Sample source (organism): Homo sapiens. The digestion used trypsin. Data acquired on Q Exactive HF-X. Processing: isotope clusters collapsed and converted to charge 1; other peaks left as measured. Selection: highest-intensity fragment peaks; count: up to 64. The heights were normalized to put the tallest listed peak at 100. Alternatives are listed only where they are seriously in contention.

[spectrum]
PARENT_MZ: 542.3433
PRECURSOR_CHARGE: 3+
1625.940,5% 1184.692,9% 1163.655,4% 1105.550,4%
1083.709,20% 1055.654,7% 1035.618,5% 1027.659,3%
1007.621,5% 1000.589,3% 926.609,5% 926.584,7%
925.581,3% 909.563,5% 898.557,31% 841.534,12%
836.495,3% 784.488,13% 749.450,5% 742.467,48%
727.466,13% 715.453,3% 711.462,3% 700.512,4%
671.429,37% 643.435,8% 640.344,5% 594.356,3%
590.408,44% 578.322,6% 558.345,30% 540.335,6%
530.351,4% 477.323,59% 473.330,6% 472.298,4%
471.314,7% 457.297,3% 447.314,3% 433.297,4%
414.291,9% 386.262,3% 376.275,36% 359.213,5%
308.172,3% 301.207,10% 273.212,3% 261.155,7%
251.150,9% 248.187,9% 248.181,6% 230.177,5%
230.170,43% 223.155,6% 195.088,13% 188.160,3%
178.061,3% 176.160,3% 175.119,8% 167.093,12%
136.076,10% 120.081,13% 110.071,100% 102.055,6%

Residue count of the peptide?
A total of 12 residues.

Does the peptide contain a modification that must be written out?
Yes - a TMT 6/10/11-plex tag on the N-terminus and a TMT 6/10/11-plex tag on K12.

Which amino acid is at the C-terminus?
Lysine, symbol K.

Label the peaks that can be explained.
ion	m/z
y1 +K(tmt)	376.275
y2 +T	477.323
y3 +L	590.408
y4 +H	727.466
y5 +G	784.488
b1 +(tmt)-A	301.207
b2 +I	414.291
b3 +G	471.314
b4 +S	558.345
b5 +L	671.429
b6 +A	742.467
b7 +V	841.534
b8 +G	898.557
b9 +H	1035.618
b4-H2O	540.335
a1	273.212
a4	530.351
a5	643.435
a9	1007.621
internal GH-CO	167.093
internal GH	195.088
internal HL-CO	223.155
internal HL	251.150
internal GHL	308.172
Imm-H	110.071
intact tag	230.170

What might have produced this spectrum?
#1 (tmt)-AIGSLAVGHLTK(tmt) | 0.99

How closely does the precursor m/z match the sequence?
Error in ppm: +0.2 (calculated m/z 542.3432).

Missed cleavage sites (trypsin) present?
No missed cleavages.

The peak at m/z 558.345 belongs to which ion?
m/z 558.345 = b4; the first 4 residues (AIGS), charge 1+.